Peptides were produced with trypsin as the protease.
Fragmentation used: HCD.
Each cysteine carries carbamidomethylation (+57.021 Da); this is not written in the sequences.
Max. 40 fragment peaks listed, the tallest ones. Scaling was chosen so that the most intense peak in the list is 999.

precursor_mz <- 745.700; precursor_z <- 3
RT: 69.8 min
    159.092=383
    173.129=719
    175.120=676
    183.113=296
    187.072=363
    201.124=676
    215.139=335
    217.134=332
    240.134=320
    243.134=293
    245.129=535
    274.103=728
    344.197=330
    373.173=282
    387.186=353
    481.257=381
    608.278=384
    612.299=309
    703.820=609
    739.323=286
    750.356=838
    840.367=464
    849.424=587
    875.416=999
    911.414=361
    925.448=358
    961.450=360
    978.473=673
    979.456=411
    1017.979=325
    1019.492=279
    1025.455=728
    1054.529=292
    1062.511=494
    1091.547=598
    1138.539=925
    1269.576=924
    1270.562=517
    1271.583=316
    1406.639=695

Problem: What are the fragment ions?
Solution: a2 (173.129), y1 (175.120), b2-H2O (183.113), internal GE (187.072), b2 (201.124), internal PF-CO (217.134), b3-H2O (240.134), internal PF (245.129), internal SGE (274.103), internal VPF (344.197), internal SGEV (373.173), b4 (387.186), internal PFVH (481.257), y5 (608.278), internal PFVHM (612.299), y12^2 (703.820), y6 (739.323), y7 (840.367), y15^2 (875.416), y8 (911.414), y18^2 (1017.979), y9 (1025.455), y10 (1138.539), y11 (1269.576), y12 (1406.639)

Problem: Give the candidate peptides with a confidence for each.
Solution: LSGEVPFVHMLNATMCATTR, very high